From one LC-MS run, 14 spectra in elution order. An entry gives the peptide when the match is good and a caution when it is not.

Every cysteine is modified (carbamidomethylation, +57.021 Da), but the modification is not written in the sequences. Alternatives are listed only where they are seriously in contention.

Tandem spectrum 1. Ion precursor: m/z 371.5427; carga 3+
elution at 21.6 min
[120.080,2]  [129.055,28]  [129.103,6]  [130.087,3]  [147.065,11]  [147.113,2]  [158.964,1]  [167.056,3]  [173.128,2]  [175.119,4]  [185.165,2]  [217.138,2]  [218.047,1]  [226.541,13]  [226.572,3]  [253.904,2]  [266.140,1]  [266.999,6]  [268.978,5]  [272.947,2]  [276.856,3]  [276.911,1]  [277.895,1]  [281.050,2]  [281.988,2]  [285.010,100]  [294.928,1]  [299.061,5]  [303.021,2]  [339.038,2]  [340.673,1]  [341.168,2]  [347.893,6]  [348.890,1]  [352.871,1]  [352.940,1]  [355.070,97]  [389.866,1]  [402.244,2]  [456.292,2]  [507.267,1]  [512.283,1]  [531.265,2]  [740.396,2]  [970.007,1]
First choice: KMLEVHIDK, 90%
Modifications: none; Formula: C49H85N13O14S
Assigned peaks:
129.103	y1-18
130.087	y1-17
147.113	y1
512.283	y4
740.396	y6

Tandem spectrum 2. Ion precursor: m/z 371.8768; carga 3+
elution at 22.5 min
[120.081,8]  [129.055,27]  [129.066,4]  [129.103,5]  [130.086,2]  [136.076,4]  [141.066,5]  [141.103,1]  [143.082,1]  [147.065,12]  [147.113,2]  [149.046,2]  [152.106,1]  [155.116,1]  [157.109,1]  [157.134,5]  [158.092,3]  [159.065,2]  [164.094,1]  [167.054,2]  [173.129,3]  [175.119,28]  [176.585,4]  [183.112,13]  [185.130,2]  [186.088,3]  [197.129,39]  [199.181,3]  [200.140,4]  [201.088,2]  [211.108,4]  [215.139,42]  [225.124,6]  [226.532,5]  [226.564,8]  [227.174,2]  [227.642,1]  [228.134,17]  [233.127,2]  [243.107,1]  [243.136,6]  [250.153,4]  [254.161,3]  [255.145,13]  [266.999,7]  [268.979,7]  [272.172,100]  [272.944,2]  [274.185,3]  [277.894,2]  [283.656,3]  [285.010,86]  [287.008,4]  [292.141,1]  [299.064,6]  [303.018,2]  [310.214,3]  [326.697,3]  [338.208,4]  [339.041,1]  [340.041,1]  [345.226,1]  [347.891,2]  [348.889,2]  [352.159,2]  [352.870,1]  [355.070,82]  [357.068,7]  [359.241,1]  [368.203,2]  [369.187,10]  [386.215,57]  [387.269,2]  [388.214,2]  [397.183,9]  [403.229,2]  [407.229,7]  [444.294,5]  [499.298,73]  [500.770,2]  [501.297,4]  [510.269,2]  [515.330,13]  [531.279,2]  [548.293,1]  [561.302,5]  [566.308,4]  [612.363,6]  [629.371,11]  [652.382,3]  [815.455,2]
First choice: IGQYHAVGIR, 90%
Modifications: none; Formula: C50H80N16O13; Protein match: Phosphoglycerate dehydrogenase (DAEQUDRAFT_754869, A0A165T242); Protein positions: 95-104
Assigned peaks:
136.076	imm. Y
157.109	y1-18
158.092	y1-17
175.119	y1
326.697	y6^2+
345.226	y3
444.294	y4
500.770	y9^2+
515.330	y5
652.382	y6
815.455	y7

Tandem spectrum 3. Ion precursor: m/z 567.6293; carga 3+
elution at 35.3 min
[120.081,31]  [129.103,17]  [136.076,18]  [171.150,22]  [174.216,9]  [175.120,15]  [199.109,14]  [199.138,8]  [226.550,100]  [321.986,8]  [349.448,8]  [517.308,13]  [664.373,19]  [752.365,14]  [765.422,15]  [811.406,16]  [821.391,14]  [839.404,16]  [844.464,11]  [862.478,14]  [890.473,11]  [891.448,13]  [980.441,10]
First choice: GGARPEPSSPTFATGLR, 90%
Modifications: none; Formula: C73H117N23O24; Protein match: Myosin 5 (FOMPIDRAFT_100965, S8DW45); Protein positions: 1129-1145
Assigned peaks:
120.081	imm. F
175.120	y1
517.308	y5
664.373	y6
752.365	b8
765.422	y7
811.406	a9
821.391	b9-18
839.404	b9
844.464	y8-18
862.478	y8

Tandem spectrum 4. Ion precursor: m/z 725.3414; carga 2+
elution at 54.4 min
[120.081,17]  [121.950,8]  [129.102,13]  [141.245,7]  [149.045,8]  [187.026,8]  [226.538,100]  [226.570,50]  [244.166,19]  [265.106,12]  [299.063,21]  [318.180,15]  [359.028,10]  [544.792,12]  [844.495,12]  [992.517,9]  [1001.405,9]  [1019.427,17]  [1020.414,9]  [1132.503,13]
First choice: FGLIEEDDEGTPK, 90%
Modifications: none; Formula: C63H96N14O25; Protein match: RRM domain-containing protein (FOMPIDRAFT_1021694, S8EL62); Protein positions: 161-173
Assigned peaks:
120.081	imm. F
129.102	y1-18
244.166	y2
318.180	b3
1001.405	y9-18
1019.427	y9
1132.503	y10

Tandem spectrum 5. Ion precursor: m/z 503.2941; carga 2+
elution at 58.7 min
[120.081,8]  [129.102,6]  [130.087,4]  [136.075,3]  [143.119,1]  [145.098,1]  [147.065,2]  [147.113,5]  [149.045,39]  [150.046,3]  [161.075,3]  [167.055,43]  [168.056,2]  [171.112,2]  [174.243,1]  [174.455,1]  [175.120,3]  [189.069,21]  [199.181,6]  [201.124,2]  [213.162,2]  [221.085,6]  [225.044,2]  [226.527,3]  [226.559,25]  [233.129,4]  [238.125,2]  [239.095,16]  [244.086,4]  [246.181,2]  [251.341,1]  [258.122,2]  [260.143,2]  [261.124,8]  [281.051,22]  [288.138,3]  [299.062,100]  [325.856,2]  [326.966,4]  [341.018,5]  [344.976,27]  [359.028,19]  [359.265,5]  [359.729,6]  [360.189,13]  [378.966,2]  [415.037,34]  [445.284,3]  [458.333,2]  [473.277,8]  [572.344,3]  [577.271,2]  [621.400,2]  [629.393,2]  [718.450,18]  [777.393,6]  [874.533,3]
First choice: MGVPYVIVK, 90%
Modifications: none; Formula: C48H80N10O11S
Assigned peaks:
129.102	y1-18
130.087	y1-17
136.075	imm. Y
147.113	y1
161.075	a2
189.069	b2
246.181	y2
260.143	a3
288.138	b3
359.265	y3
359.729	y6^2+
458.333	y4
621.400	y5
718.450	y6
874.533	y8

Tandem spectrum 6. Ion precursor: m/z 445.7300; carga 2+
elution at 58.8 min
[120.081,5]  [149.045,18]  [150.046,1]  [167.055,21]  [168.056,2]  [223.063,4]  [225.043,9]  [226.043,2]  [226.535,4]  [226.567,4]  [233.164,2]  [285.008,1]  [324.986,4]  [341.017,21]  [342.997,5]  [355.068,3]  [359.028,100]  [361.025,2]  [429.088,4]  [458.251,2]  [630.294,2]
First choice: FLGDWPR, 90%
Modifications: none; Formula: C43H59N11O10
Assigned peaks:
120.081	imm. F
233.164	a2
458.251	y3
630.294	y5

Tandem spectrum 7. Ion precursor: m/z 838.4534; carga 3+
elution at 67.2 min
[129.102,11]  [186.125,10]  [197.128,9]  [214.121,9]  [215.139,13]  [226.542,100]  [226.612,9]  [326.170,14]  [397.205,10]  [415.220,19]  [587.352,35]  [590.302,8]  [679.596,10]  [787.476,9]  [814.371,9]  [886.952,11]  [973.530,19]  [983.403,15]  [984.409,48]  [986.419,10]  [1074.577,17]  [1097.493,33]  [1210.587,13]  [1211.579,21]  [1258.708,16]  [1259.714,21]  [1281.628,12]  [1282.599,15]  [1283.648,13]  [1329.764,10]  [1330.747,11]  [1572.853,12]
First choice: LTEAINVSIDQAALTGESLPQSKK, 90%
Modifications: none; Formula: C108H185N29O39
Assigned peaks:
129.102	y1-18
197.128	b2-18
215.139	b2
326.170	b3-18
397.205	b4-18
415.220	b4
587.352	y5
787.476	y7
973.530	y9
1074.577	y10
1258.708	y12
1259.714	y12 iso1
1572.853	y15

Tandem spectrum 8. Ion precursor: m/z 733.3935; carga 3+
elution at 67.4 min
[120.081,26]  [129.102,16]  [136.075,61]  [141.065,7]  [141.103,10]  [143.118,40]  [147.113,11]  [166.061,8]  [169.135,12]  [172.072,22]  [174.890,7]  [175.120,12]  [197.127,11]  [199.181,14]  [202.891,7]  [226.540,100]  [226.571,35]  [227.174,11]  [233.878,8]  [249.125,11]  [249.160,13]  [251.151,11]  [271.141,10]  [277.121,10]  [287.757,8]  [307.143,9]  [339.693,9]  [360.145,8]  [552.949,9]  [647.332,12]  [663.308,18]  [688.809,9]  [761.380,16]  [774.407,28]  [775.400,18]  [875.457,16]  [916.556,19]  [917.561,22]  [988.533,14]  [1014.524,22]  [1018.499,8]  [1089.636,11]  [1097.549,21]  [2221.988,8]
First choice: AVDEVIREGQILTPDLGGTSK, 90%
Modifications: none; Formula: C94H160N26O34; Protein match: Isopropylmalate dehydrogenase-like domain-containing protein (FOMPIDRAFT_1022714, S8EHT9); Protein positions: 322-342
Assigned peaks:
129.102	y1-18
143.118	a2
147.113	y1
774.407	y8
875.457	y9
988.533	y10
1014.524	y19^2+
1097.549	b10

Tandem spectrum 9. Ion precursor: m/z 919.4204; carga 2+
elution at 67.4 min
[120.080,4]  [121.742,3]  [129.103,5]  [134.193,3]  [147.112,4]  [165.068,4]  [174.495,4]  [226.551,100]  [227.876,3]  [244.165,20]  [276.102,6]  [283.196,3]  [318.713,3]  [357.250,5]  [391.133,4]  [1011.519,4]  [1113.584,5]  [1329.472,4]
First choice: TAM(+15.99)QDYTFSDGTFIPK, 90%
Modifications: oxidation on M3; Formula: C82H120N18O28S; Protein match: Cytochrome P450 (FOMPIDRAFT_1118911, S8EBB4); Protein positions: 340-355
Assigned peaks:
120.080	imm. F
129.103	y1-18
147.112	y1
244.165	y2
357.250	y3
1011.519	y9

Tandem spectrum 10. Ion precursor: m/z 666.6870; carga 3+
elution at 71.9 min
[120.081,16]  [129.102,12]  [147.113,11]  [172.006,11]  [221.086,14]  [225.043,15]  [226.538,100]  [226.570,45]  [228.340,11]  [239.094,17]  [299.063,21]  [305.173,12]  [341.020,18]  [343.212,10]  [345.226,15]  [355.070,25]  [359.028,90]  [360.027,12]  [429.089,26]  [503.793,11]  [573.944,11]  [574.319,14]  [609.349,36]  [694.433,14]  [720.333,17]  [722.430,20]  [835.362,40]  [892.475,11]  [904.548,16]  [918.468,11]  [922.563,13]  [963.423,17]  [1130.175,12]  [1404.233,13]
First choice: RPINQILSLQDMEDVAR, 90%
Modifications: none; Formula: C84H144N26O28S; Protein match: L-lactate dehydrogenase (cytochrome) (FOMPIDRAFT_1058029, S8FSM8); Protein positions: 110-126
Assigned peaks:
305.173	b5^2+
345.226	y3
609.349	b5
694.433	a6
720.333	y6
722.430	b6
835.362	y7
904.548	b8-18
922.563	b8
963.423	y8

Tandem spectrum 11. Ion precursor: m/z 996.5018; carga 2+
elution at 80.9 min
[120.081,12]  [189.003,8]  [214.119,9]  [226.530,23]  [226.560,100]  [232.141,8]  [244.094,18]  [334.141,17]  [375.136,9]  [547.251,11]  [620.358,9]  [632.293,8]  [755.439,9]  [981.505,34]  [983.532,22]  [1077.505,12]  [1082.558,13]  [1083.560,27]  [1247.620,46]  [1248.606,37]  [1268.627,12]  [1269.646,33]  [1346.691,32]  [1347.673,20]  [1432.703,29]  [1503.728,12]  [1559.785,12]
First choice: FADVNVVGLNNNDFQIGR, 90%
Modifications: none; Formula: C87H134N26O28
Assigned peaks:
120.081	imm. F
232.141	y2
334.141	b3
547.251	b5
620.358	y5
1077.505	y9
1247.620	y11
1346.691	y12
1559.785	y14

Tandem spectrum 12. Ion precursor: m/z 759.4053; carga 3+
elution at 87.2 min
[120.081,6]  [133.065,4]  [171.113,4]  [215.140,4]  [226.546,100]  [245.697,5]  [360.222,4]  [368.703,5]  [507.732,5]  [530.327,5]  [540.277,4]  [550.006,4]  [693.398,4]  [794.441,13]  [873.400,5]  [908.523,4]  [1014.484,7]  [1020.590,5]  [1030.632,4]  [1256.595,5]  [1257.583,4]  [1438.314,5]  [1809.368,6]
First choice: TGDDSKIPAELEIITYGINVK, 90%
Modifications: none; Formula: C101H166N24O35; Protein match: Aminopeptidase (FOMPIDRAFT_1169421, S8DMV1); Protein positions: 714-734
Assigned peaks:
360.222	y3
507.732	b10^2+
530.327	y5
693.398	y6
794.441	y7
1014.484	b10
1020.590	y9
1256.595	b12

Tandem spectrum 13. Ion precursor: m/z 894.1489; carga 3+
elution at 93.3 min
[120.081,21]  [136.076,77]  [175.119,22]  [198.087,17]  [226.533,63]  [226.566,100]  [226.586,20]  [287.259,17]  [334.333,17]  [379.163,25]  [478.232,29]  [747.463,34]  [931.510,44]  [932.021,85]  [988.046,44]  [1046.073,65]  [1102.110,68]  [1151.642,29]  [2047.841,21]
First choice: GSAYVIDIGSSTASVTPVIDGFVLRR, 60% or something else, 40%
Assigned peaks:
120.081	imm. F
136.076	imm. Y
175.119	y1
198.087	b3-18
379.163	b4
478.232	b5
747.463	y6
931.510	y18^2+
988.046	y19^2+
1102.110	y21^2+
1151.642	y22^2+

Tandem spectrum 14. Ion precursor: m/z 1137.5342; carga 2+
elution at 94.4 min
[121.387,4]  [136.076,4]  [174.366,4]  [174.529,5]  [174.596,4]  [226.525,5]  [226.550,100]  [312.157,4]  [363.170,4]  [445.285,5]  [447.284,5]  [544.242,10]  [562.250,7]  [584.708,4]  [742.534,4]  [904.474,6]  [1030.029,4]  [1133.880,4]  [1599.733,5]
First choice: (-17.03)-QLSSYISGGYEDSPSFQALNK, 90%
Modifications: cyclisation to pyroglutamate on the N-terminus; Formula: C101H148N24O36; Protein match: Glucose-6-phosphate 1-dehydrogenase (FOMPIDRAFT_1025831, S8F9M8); Protein positions: 86-106
Assigned peaks:
136.076	imm. Y
312.157	b3
363.170	int. SFQ
445.285	y4
544.242	b5-18
562.250	b5
904.474	y8
1599.733	y15

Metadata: Sample source (organism): Fomitopsis pinicola. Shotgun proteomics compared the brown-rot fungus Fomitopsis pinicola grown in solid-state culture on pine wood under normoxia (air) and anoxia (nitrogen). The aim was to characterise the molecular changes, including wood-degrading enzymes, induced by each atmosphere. Proteins were digested with trypsin. Instrument: Orbitrap Exploris 480.